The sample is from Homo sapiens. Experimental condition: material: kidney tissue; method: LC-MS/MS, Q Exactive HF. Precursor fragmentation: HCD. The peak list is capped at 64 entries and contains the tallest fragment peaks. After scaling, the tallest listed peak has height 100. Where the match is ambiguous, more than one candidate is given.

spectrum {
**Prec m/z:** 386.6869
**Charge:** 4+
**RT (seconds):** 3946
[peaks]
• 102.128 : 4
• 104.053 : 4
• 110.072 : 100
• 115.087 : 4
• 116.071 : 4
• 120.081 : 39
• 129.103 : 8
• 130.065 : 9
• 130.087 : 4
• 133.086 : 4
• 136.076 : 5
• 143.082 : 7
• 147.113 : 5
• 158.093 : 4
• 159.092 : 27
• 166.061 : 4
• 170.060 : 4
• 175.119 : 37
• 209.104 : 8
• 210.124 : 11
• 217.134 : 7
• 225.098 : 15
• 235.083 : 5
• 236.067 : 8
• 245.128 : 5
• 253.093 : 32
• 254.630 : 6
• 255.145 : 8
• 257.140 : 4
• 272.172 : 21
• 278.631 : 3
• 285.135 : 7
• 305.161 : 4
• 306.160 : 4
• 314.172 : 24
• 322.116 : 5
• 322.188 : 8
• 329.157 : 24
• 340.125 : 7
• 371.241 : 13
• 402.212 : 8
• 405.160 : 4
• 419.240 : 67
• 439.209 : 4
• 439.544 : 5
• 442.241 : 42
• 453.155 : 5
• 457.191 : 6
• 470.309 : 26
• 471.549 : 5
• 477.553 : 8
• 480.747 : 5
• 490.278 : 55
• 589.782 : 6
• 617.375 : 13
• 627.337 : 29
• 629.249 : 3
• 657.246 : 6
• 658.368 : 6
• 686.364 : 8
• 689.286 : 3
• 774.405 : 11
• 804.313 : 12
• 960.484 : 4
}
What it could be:
1. LDHSMWFHAPFR | 99%
Monoisotopic mass: 1542.7190 Da
Explained intensity: 66%
Neutral mass: 1542.718 Da
Interpreted peaks: 175.119 (y1), 322.188 (y2), 419.240 (y3), 210.124 (y3^2), 490.278 (y4), 627.337 (y5), 314.172 (y5^2), 774.405 (y6), 960.484 (y7), 480.747 (y7^2), 589.782 (y9^2), 439.209 (y10^3), 477.553 (y11^3), 158.093 (y1-NH3), 305.161 (y2-NH3), 402.212 (y3-NH3), 209.104 (internal-HA), 217.134 (internal-PF-CO), 225.098 (internal-HS), 245.128 (internal-PF), 253.093 (internal-DH), 257.140 (internal-FH-CO), 285.135 (internal-FH), 322.116 (internal-DHS-H2O), 340.125 (internal-DHS), 405.160 (internal-SMW), 104.053 (imm(M)), 110.072 (imm(H)), 120.081 (imm(F)), 159.092 (imm(W)), 439.544 (y10^3 isotope)